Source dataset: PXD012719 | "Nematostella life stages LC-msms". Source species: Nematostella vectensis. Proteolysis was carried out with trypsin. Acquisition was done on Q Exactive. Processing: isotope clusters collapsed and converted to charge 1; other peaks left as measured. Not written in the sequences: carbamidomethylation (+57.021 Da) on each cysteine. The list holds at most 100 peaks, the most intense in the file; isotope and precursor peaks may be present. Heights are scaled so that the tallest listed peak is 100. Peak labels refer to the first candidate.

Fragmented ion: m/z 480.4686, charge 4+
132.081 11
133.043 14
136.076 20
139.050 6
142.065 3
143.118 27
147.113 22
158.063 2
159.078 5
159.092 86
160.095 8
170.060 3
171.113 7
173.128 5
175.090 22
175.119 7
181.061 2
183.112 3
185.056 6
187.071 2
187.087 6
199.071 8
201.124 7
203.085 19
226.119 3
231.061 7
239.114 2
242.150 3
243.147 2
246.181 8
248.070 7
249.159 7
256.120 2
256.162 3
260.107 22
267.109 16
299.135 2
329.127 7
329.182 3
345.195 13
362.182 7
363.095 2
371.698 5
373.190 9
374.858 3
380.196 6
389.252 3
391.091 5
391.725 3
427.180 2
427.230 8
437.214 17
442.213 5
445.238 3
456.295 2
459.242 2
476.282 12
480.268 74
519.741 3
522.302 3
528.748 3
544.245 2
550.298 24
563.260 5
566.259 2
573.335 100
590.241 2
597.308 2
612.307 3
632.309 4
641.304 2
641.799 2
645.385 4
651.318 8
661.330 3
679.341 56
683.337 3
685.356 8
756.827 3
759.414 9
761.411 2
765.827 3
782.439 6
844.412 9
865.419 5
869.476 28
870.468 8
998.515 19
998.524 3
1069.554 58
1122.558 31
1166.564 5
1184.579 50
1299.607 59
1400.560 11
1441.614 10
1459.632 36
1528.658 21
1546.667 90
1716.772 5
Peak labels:
imm(C(cam)): 133.043
int(GL-CO): 143.118
y1: 147.113
int(DA-CO): 159.078
imm(W): 159.092
imm(W) iso1: 160.095
int(GL): 171.113
int(LS-CO): 173.128
a2: 175.090
int(LS-H2O): 183.112
int(DA): 187.071
int(LS): 201.124
b2: 203.085
int(DD): 231.061
int(AGL): 242.150
y2: 246.181
int(SC): 248.070
b3: 260.107
int(AGLS): 329.182
a4: 345.195
int(SCD): 363.095
b4: 373.190
int(CDD): 391.091
y6++: 391.725
b5-H2O: 442.213
y11-H2O++: 641.304
y11-NH3++: 641.799
y5: 645.385
y6: 782.439
y7: 869.476
y8: 998.515
y9: 1069.554
y10-H2O: 1166.564
y10: 1184.579
y11: 1299.607
y12-H2O: 1441.614
y12: 1459.632
y13-H2O: 1528.658
y13: 1546.667
y15: 1716.772
Rank 1: MAGLSCDDAESHRGWVK 0.99
Modified residues: only the fixed ones | Elemental formula: C79H123N25O27S2 | Precursor mass error: -0.5 ppm | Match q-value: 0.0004 | From protein: Thioredoxin domain-containing protein (NEMVEDRAFT_v1g234225, A7RMT9) | Residues the ladder does not order: M1-A2, R13-W15